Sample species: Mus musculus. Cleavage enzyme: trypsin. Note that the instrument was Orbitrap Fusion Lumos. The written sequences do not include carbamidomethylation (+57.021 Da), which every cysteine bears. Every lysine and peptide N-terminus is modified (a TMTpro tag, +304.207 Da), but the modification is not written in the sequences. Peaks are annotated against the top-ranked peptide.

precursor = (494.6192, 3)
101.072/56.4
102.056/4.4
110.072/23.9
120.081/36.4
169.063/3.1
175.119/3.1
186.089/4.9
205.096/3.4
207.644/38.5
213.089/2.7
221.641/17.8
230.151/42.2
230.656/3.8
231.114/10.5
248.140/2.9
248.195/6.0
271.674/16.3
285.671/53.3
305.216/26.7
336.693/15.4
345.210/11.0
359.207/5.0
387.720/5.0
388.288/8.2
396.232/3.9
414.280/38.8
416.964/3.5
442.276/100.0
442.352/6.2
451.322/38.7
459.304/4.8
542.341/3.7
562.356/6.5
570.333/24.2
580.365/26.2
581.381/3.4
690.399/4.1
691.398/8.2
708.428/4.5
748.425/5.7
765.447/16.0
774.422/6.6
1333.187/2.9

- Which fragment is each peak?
  451.322 is y1, 580.365 is y2, 708.428 is y3, 765.447 is y4, 442.276 is b1, 221.641 is b1^2+, 570.333 is b2, 285.671 is b2^2+, 359.207 is b3^2+, 774.422 is b4, 387.720 is b4^2+, 562.356 is y2-H2O, 691.398 is y3-NH3, 748.425 is y4-NH3, 414.280 is a1, 542.341 is a2, 186.089 is internal-GQ, 205.096 is internal-FG, 101.072 is imm Q, 102.056 is imm E, 110.072 is imm H, 120.081 is imm F, 305.216 is whole tag

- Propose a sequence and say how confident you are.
  HQFGQEK
Posterior probability: 99%

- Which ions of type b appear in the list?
  b1, b2, b3 and b4.